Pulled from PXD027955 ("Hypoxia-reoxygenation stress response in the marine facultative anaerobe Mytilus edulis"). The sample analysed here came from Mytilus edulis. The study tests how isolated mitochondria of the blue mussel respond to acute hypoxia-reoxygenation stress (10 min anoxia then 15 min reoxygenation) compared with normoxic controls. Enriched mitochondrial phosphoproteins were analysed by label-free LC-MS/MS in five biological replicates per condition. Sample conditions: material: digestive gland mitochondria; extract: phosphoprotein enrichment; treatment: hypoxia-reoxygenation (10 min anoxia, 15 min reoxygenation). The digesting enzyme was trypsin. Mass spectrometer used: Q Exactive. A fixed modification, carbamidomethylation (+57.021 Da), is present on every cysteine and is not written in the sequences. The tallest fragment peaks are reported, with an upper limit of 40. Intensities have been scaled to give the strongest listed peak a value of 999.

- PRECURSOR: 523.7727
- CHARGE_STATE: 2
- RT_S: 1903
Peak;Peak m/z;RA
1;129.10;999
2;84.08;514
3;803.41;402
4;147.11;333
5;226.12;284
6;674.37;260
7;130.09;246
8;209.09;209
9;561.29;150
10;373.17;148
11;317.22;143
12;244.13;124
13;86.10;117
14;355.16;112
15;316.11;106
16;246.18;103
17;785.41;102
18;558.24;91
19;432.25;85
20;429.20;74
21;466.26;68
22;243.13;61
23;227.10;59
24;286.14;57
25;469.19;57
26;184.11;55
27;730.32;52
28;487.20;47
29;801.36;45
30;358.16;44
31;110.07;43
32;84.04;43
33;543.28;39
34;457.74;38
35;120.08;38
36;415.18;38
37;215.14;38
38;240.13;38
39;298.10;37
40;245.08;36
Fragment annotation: y1 +K at 147.11, y3 +LG at 317.22, y5 +DE at 561.29, y6 +L at 674.37, y7 +E at 803.41, b3 +SGV at 244.13, b4 +E at 373.17, b7 +LDE at 730.32, y1-18 at 129.10, y1-17 at 130.09, y5-18 at 543.28, y7-18 at 785.41, b3-18 at 226.12, b4-18 at 355.16, int EL-28 at 215.14, int EL at 243.13, int DE at 245.08, int GVE at 286.14, int ELD at 358.16, int DELG at 415.18, int ELDE at 487.20, Imm-E-18 at 84.04, Imm-K-17 at 84.08, Imm-L/I at 86.10
Peptide candidates:
1. SGVELDELGK (prob. 98%)
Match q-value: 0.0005
Order not shown by the fragments: S1-V3, D6-E7, L8-G9